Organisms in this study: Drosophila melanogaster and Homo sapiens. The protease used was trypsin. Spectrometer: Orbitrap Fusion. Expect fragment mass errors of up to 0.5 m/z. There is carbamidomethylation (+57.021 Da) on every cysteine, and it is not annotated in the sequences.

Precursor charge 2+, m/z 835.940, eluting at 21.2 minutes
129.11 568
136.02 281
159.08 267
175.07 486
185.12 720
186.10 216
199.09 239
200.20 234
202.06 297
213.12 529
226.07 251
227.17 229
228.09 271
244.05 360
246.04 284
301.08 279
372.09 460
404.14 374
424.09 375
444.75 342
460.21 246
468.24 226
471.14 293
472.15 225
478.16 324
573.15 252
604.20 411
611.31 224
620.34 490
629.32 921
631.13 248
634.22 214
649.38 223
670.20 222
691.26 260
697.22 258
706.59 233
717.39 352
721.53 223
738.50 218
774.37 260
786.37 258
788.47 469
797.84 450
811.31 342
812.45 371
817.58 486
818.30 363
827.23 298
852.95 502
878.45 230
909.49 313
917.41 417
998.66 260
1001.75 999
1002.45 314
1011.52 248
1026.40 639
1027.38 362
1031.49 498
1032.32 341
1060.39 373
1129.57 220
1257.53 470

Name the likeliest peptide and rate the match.
LVSNPENEALTVAGTR
P(correct): 0.99
Not ruled out: -

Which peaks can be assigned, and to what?
175.07  y1
185.12  a2
213.12  b2
404.14  y4
604.20  y6
629.32  y12^2
717.39  y7
788.47  y8
917.41  y9
1031.49  y10
1032.32  y10 isotope
1257.53  y12

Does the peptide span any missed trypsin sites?
Zero missed sites.

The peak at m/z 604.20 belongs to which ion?
Peak m/z 604.20 -> y6: the last 6 residues (TVAGTR), charge 1+.

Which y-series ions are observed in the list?
y1, y4, y6, y7, y8, y9, y10 and y12.

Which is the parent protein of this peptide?
Misexpression suppressor of ras 3, isoform B (MESR3, M9PDC4, Drosophila melanogaster), residues 212 to 227.